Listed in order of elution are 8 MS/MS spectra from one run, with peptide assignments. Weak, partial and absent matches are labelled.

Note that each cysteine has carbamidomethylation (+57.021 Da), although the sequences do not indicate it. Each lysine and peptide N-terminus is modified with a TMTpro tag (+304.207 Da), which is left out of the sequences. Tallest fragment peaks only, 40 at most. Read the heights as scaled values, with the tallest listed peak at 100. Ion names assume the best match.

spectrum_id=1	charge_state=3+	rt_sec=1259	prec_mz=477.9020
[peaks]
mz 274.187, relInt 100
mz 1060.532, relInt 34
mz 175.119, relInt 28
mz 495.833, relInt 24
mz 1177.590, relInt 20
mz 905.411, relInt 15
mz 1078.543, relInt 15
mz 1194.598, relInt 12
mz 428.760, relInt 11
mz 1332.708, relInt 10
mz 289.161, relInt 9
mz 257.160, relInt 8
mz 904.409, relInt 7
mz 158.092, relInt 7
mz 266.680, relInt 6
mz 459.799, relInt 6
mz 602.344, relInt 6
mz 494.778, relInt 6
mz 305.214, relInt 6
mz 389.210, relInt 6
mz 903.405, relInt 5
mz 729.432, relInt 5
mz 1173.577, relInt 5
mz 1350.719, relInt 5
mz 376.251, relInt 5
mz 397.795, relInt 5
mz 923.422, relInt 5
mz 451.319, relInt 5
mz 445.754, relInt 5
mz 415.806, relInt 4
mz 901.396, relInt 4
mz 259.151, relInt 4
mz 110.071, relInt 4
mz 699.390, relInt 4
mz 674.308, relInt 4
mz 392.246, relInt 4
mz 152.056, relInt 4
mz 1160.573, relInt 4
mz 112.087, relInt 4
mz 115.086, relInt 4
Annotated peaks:
* 175.119 = y1
* 274.187 = y2
* 389.210 = y3
* 376.251 = b1
* 266.680 = b2^2
* 158.092 = y1-NH3
* 257.160 = y2-NH3
* 674.308 = y6-H3PO4
* 729.432 = b4-H2O
* 1060.532 = b7-H3PO4
* 112.087 = Imm-R-NH3
* 305.214 = tag ion
Peptide: ARQSS[Phospho]EDVR
Confidence in the match: tentative, 55%
Other contenders: ARQS[Phospho]SEDVR (tentative, 45%)
Species: Mus musculus

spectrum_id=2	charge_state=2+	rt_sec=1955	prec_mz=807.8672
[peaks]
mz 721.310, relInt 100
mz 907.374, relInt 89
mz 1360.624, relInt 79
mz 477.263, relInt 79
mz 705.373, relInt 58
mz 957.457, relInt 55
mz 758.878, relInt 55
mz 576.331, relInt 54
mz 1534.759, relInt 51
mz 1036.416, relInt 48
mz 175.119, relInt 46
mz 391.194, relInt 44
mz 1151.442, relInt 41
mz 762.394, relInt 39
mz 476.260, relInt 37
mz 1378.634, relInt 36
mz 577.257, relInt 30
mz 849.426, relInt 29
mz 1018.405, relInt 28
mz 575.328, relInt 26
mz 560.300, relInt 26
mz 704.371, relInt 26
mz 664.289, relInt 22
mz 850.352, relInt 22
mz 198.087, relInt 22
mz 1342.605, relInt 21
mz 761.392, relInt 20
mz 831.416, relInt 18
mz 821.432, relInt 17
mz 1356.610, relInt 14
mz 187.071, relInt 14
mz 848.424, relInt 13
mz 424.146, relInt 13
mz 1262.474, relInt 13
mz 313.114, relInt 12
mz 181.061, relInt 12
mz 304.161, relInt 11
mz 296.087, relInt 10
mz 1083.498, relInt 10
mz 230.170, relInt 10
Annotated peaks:
* 175.119 = y1
* 957.457 = y9
* 1083.498 = y11-H3PO4
* 560.300 = b3-H3PO4
* 758.878 = precursor-H3PO4^2
Peptide: EGS[Phospho]PQTCAPAGR
Confidence in the match: fairly confident, 90%
Other contenders: none close
Cleavages seen: 2 of 11
Species: Mus musculus
Order not fixed by the main ion series: E1-S3, P4-G11

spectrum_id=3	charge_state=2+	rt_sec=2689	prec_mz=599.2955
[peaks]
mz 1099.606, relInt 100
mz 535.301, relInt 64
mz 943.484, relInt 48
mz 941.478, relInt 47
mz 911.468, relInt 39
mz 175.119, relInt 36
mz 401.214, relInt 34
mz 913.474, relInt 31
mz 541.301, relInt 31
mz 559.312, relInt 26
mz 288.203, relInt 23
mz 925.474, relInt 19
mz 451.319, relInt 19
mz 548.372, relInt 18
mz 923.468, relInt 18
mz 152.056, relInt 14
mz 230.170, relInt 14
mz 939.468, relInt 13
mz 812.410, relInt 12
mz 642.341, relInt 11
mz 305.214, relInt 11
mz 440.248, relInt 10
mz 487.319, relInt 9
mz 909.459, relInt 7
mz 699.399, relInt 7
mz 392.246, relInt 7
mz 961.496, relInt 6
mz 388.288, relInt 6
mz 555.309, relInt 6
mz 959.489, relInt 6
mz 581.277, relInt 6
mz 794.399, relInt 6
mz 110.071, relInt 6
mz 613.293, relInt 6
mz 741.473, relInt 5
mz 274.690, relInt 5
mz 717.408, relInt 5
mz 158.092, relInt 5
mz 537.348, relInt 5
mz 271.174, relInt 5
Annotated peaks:
* 175.119 = y1
* 288.203 = y2
* 392.246 = b1
* 555.309 = b2
* 642.341 = b3
* 158.092 = y1-NH3
* 271.174 = y2-NH3
* 812.410 = b5-H3PO4
* 305.214 = tag ion
Peptide: SYSS[Phospho]TLR
Confidence in the match: tentative, 45%
Other contenders: SYSST[Phospho]LR (tentative, 40%)
Species: Mus musculus

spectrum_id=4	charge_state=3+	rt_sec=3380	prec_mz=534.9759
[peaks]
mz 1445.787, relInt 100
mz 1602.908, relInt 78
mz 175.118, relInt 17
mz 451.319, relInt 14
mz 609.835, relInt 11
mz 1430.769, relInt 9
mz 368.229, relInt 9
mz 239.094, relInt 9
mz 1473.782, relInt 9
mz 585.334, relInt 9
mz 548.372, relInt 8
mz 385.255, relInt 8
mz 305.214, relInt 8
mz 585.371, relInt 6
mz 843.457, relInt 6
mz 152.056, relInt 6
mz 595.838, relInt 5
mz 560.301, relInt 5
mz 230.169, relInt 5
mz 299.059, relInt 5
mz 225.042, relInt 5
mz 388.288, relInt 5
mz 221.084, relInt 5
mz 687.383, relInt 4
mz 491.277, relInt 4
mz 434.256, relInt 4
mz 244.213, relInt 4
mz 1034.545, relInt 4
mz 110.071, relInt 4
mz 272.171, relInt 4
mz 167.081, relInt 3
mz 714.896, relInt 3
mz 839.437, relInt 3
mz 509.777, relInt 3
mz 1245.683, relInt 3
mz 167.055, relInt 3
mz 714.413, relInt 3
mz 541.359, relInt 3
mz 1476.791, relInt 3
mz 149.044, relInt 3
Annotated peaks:
* 175.118 = y1
* 385.255 = y3
* 585.371 = y5
* 714.413 = y6
* 843.457 = y7
* 585.334 = y10^2
* 434.256 = b1
* 491.277 = b2
* 509.777 = b6^2
* 560.301 = b7^2
* 609.835 = b8^2
* 714.896 = b10^2
* 368.229 = y3-NH3
* 1602.908 = precursor
* 305.214 = tag ion
Peptide: EGIREETVPLR
Confidence in the match: confident, 99%
Other contenders: none close
Cleavages seen: 8 of 10
Species: Mus musculus
Order not fixed by the main ion series: I3-R4, P9-L10

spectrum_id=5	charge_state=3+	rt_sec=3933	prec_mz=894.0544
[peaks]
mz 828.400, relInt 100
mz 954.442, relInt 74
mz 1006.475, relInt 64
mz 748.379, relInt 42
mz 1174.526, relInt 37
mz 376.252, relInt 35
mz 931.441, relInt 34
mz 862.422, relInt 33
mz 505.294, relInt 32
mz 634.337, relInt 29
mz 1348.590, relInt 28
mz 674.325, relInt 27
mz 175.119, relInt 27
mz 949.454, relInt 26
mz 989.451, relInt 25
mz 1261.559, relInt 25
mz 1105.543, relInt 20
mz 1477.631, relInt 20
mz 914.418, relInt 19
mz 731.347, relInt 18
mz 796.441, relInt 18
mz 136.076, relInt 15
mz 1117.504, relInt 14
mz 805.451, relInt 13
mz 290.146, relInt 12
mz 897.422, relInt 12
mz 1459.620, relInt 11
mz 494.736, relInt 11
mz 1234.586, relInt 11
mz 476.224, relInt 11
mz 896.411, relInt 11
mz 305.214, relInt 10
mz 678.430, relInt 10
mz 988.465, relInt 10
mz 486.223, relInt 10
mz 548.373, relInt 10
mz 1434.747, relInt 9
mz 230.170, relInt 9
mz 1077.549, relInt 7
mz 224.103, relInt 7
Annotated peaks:
* 175.119 = y1
* 290.146 = y2
* 476.224 = y3
* 674.325 = y5
* 731.347 = y6
* 828.400 = y7
* 376.252 = b1
* 505.294 = b2
* 634.337 = b3
* 748.379 = b4
* 862.422 = b5
* 949.454 = b6
* 1006.475 = b7
* 1105.543 = b8
* 1234.586 = b9
* 897.422 = y8-H3PO4
* 954.442 = y9-H3PO4
* 1117.504 = y10-H3PO4
* 1174.526 = y11-H3PO4
* 1261.559 = y12-H3PO4
* 1348.590 = y13-H3PO4
* 1477.631 = y14-H3PO4
* 931.441 = b6-H2O
* 988.465 = b7-H2O
* 989.451 = b7-NH3
* 1077.549 = a8
* 136.076 = Imm-Y
* 305.214 = tag ion
Peptide: AEENNSGVESSGYGS[Phospho]PGPTWDR
Confidence in the match: confident, 99%
Other contenders: none close
Cleavages seen: 15 of 21
Species: Mus musculus
Order not fixed by the main ion series: S10-S15, P18-T19

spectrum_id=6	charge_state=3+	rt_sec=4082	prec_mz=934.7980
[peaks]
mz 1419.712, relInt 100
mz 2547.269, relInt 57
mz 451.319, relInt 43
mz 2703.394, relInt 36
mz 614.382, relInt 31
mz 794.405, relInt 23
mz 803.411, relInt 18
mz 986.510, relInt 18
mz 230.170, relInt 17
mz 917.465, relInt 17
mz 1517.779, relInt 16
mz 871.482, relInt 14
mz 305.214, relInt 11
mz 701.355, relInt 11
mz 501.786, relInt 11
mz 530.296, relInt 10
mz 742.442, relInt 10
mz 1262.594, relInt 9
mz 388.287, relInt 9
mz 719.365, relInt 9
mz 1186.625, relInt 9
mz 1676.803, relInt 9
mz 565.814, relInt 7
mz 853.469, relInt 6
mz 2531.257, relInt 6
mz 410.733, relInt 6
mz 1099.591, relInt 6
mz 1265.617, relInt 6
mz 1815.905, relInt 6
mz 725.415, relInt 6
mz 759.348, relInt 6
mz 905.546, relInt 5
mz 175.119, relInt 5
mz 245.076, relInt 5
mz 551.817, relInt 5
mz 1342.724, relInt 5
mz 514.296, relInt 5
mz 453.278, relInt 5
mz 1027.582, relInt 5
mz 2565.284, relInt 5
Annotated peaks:
* 451.319 = y1
* 614.382 = y2
* 742.442 = y3
* 871.482 = y4
* 986.510 = y5
* 1099.591 = y6
* 1186.625 = y7
* 410.733 = b5^2
* 759.348 = b12^2
* 725.415 = y3-NH3
* 853.469 = y4-H2O
* 501.786 = b7-H3PO4^2
* 530.296 = b8-H3PO4^2
* 565.814 = b9-H3PO4^2
* 1419.712 = b12-H3PO4
* 803.411 = b14-H3PO4^2
* 917.465 = b16-H3PO4^2
* 245.076 = internal DE
* 305.214 = tag ion
Peptide: RTGSNIS[Phospho]GASSDVSLDEQYK
Confidence in the match: fairly confident, 95%
Other contenders: none close
Cleavages seen: 9 of 19
Species: Mus musculus
Order not fixed by the main ion series: R1-N5, I6-D12

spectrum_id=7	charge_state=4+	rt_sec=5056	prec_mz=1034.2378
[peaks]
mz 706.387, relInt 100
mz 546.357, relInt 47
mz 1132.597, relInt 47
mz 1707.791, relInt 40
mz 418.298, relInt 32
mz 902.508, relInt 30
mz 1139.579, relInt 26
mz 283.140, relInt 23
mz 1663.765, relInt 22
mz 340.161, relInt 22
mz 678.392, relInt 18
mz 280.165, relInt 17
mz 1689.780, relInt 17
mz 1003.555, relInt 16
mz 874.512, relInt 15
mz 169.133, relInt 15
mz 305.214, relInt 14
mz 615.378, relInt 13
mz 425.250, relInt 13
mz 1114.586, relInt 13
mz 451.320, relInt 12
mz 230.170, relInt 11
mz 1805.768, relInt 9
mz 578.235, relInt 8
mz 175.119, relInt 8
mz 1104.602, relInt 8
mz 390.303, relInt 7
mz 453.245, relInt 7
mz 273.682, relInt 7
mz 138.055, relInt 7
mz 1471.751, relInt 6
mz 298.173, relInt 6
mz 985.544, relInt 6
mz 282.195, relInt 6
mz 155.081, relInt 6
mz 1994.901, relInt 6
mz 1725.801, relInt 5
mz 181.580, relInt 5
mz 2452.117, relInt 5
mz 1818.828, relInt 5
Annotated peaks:
* 175.119 = y1
* 578.235 = y4
* 1139.579 = y6
* 1805.768 = y12
* 418.298 = b1
* 546.357 = b2
* 706.387 = b3
* 902.508 = b5
* 1003.555 = b6
* 1132.597 = b7
* 1471.751 = b11
* 1707.791 = y12-H3PO4
* 1994.901 = y15-H3PO4
* 2452.117 = y19-H3PO4
* 985.544 = b6-H2O
* 1114.586 = b7-H2O
* 390.303 = a1
* 678.392 = a3
* 874.512 = a5
* 1104.602 = a7
* 155.081 = internal PG
* 283.140 = internal PGQ
* 340.161 = internal PGQG
* 453.245 = internal PGQGI
* 305.214 = tag ion
Peptide: LQCPVTEPGQGILENTGTEPGETS[Phospho]DKECNER
Confidence in the match: tentative, 55%
Other contenders: LQCPVTEPGQGILENTGTEPGET[Phospho]SDKECNER (doubtful, 35%)
Species: Mus musculus

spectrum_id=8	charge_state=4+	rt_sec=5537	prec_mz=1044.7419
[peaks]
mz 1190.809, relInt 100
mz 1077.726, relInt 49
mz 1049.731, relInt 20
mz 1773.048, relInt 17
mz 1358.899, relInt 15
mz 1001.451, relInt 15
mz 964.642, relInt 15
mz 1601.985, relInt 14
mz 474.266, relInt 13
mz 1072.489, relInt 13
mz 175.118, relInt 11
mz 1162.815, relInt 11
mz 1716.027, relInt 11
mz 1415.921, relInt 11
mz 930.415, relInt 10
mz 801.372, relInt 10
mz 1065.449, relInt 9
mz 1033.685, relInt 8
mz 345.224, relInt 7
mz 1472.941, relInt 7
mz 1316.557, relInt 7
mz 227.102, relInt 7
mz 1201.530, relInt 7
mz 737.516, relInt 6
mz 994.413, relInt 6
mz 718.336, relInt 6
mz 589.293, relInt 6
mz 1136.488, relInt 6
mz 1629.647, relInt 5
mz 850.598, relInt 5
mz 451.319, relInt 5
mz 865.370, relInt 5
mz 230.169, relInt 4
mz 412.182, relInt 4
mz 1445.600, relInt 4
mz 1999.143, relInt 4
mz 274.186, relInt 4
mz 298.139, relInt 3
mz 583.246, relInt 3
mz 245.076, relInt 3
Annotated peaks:
* 175.118 = y1
* 274.186 = y2
* 345.224 = y3
* 474.266 = y4
* 589.293 = y5
* 718.336 = y6
* 865.370 = y7
* 994.413 = y8
* 1065.449 = y9
* 1136.488 = y10
* 737.516 = b1
* 850.598 = b2
* 964.642 = b4
* 1077.726 = b5
* 1190.809 = b6
* 1358.899 = b8
* 1415.921 = b9
* 1472.941 = b10
* 1601.985 = b11
* 1716.027 = b12
* 1773.048 = b13
* 1999.143 = b15
* 801.372 = y7-CH4SO
* 930.415 = y8-CH4SO
* 1001.451 = y9-CH4SO
* 1072.489 = y10-CH4SO
* 1201.530 = y11-CH4SO
* 1316.557 = y12-CH4SO
* 1445.600 = y13-CH4SO
* 1049.731 = a5
* 1162.815 = a6
* 227.102 = internal PE
* 245.076 = internal DE
* 298.139 = internal PEA
* 412.182 = internal PAGGE
Peptide: KLGGLLPAGGENGPEATDVS[Phospho]DEDEAAEM[Oxidation]EDEAVR
Confidence in the match: tentative, 60%
Other contenders: KLGGLLPAGGENGPEAT[Phospho]DVSDEDEAAEM[Oxidation]EDEAVR (doubtful, 35%)
Species: Mus musculus

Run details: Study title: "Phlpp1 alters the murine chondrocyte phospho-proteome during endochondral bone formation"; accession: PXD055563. Species: Mus musculus. Sample details: material: chondrocytes; extract: phosphopeptide enriched (Fe-NTA); fraction: 03. enzyme=trypsin. The mass spectrometer was Orbitrap Fusion Lumos.